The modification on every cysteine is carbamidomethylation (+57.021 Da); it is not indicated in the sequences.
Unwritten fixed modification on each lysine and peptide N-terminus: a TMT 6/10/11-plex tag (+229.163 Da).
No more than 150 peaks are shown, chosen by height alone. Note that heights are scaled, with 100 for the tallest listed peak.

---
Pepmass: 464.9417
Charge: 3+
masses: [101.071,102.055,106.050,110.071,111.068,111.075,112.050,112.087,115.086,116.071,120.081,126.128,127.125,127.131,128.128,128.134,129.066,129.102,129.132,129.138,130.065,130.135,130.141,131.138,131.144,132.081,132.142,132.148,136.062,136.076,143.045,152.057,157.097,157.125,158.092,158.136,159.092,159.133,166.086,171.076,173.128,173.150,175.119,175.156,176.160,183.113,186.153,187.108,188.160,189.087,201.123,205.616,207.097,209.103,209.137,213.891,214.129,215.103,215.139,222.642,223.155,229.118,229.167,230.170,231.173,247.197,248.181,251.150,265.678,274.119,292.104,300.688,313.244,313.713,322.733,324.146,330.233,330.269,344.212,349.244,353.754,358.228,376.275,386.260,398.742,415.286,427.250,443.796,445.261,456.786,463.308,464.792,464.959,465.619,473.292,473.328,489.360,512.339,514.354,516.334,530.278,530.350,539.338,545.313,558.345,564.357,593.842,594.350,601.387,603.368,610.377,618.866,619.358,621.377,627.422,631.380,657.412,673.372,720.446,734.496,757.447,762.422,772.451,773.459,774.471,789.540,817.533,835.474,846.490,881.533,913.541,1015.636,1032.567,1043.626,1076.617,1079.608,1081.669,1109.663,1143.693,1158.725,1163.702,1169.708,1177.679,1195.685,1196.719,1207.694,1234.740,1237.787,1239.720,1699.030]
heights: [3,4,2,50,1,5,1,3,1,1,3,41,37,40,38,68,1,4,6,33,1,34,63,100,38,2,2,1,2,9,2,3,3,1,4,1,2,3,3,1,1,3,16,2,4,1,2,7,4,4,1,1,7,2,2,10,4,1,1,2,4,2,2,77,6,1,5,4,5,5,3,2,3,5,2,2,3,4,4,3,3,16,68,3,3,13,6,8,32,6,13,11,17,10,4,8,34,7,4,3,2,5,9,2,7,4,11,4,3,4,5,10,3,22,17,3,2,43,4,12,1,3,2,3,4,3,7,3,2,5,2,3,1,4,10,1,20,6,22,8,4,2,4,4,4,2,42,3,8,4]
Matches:
* QSIDVGKTS (almost certain)
PTMs: only the fixed ones; Calculated monoisotopic mass: 1391.8026 Da; Error: +0.5 ppm; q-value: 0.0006; Protein match: Adrenodoxin, mitochondrial (FDX1, P10109); Position in protein: 176-184; Organism: Homo sapiens; Measured neutral mass: 1391.803 Da; Order taken from the database: none
Peak identities: 101.071: imm. Q, 106.050: y1, 126.128: reporter, 127.125: reporter, 127.131: reporter, 128.128: reporter, 128.134: reporter, 129.132: reporter, 129.138: reporter, 130.135: reporter, 130.141: reporter, 131.138: reporter, 131.144: reporter, 132.142: reporter isotope, 132.148: reporter isotope, 189.087: y2-18, 207.097: y2, 230.170: intact tag, 231.173: intact tag isotope, 330.233: a1, 358.228: b1, 427.250: b2-18, 445.261: b2, 530.350: a3, 558.345: b3, 564.357: y3, 603.368: y4-18, 621.377: y4, 673.372: b4, 720.446: y5, 835.474: y6

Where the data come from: The biological source of the sample is Homo sapiens. Sample details: material: esophageal biopsy; multiplexed: Barrett's esophagus, paired adjacent normal and non-Barrett's control biopsies. The protein sample was treated with trypsin for digestion. The spectra were recorded on Q Exactive HF-X. Peaks come from MaxQuant's processed lists, in which most multiply charged fragments are given as 1+.